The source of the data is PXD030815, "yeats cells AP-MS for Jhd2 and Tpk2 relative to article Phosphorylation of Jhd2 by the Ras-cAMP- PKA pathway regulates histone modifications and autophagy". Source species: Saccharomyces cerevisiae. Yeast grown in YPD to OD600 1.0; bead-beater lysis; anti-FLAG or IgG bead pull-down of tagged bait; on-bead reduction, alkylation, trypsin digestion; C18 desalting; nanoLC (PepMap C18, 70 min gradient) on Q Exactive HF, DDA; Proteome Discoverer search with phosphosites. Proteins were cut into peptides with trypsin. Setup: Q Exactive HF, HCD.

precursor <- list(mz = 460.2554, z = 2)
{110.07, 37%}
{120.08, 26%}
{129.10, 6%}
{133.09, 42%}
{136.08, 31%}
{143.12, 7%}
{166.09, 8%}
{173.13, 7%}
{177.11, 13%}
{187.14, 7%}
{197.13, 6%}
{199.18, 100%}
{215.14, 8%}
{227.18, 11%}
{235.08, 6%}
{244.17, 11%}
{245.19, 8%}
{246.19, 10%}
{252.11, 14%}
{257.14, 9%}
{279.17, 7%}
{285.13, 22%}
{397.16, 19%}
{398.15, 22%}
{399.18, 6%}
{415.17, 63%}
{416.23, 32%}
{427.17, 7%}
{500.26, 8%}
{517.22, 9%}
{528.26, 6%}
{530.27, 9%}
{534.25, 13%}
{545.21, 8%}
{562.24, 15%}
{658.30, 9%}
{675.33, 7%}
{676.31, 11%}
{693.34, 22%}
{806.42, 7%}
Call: LIYNHFL (confident, 99%)
Mods: none; Formula: C46H66N10O10; Calculated mass: 918.4963 Da; Explained intensity: 63%; Backbone bonds with an ion: 5 of 6; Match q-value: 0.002; Protein match: Protein GVP36 (GVP36, P40531); Protein's organism: Saccharomyces cerevisiae; Precursor neutral mass: 918.496 Da; Peptide ends: one end was not made by the enzyme
Fragment annotation: 110.07 -> imm(H), 120.08 -> imm(F), 136.08 -> imm(Y), 199.18 -> a2, 227.18 -> b2, 252.11 -> NH internal, 257.14 -> HF-28 internal, 279.17 -> y2, 285.13 -> HF internal, 415.17 -> YNH internal, 416.23 -> y3, 528.26 -> IYNH internal, 530.27 -> y4, 562.24 -> YNHF internal, 676.31 -> y5-17, 693.34 -> y5, 806.42 -> y6